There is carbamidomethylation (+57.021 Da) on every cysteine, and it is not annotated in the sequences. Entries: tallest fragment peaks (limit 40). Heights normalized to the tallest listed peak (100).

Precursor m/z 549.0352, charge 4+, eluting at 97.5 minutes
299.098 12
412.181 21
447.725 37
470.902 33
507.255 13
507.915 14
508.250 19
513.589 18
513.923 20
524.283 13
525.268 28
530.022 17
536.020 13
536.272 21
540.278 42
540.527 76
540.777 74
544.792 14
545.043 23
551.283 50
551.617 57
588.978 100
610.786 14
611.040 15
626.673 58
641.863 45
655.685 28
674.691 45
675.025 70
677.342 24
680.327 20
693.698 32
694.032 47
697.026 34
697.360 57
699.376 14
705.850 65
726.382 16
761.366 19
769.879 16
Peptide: NGGSLLIQGPGHCSLLHYAAK
Est. probability: 90%
PTMs: only the fixed ones; Elemental formula: C96H153N29O28S; Calculated monoisotopic mass: 2192.1161 Da; Explained intensity: 57%; Bonds covered: 9 of 20; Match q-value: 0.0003; Observed mass: 2192.112 Da
Annotated peaks: y16+++ = 588.978, y19+++ 13C = 675.025, y13++ = 705.850, y17+++ = 626.673, y15+++ 13C = 551.617, y15+++ = 551.283, y20+++ 13C = 694.032, y19+++ = 674.691, y13+++ = 470.902, y20+++ = 693.698, b6-NH3+ = 525.268, y18+++ = 655.685, y12++ = 677.342, b5-NH3+ = 412.181, y14+++ 13C = 513.923, y14-NH3++ = 761.366, y14+++ = 513.589, y14++ = 769.879, b6-H2O+ = 524.283, b4-NH3+ = 299.098

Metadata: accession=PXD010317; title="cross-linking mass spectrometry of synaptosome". The sample was prepared from Mus musculus. Cross-linking mass spectrometry with the MS-cleavable cross-linker DSSO was used to map protein-protein interactions and complex architecture in synaptosome and microsome fractions from mouse hippocampus and cerebellum. Each preparation was fractionated by strong cation exchange and the later, higher-charged fractions were analysed by LC-MS. Synaptosomes/microsomes isolated by sucrose-gradient centrifugation, cross-linked with 1 mM DSSO, reduced, alkylated, Lys-C/trypsin digested, SCX fractionated; C18 reversed-phase LC on Orbitrap with CID-MS2-MS3-ETD-MS2 acquisition. Recorded for this sample: run type: fraction series; strain: C57BL/6; material: hippocampus; extract: synaptosome fraction; treatment: DSSO cross-linking; fraction: SCX fraction 18. Proteolytic enzyme: trypsin. Recorded with CID fragmentation (instrument: LTQ Orbitrap Elite).